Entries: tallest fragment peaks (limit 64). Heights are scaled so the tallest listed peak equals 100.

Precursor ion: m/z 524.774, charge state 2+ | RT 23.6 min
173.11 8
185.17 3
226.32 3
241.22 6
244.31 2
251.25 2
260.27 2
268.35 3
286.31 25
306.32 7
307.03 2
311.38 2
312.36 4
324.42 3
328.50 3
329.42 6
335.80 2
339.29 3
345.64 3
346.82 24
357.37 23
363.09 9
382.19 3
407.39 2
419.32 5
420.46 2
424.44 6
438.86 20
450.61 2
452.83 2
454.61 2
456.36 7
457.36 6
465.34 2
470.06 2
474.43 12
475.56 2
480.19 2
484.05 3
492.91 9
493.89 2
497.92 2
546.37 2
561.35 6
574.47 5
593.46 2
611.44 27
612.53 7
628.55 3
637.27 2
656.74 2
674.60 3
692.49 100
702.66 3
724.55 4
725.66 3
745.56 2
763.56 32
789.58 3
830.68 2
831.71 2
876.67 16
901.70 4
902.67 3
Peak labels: {"407.39": "y3 +FIK", "692.49": "y5 +LD[Carbamidomethyl]", "346.82": "y5²⁺", "357.37": "b3 +ENL", "561.35": "y4-H2O", "339.29": "b3-H2O"}
Possible sequences: {"ENLLD[Carbamidomethyl]FIK": "probable, 90%"}
Monoisotopic mass: 1047.5601 Da
Backbone bonds with an ion: 2 of 7
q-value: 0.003
Protein: Protein disulfide-isomerase (P4HB, P07237)
Observed mass: 1047.533 Da
Stretches of unproven order: E1-L3, L4-D5, F6-K8

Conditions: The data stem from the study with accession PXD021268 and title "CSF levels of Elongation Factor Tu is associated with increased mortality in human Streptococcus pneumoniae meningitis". Species: Homo sapiens. The sample: material: cerebrospinal fluid; clinical group: pneumococcal meningitis; time: hospital admission, before antibiotics. Enzyme used for proteolysis: trypsin. Note that the data were acquired on LTQ Orbitrap with CID fragmentation. Fragments were measured at unit resolution, so match them within 0.5 m/z.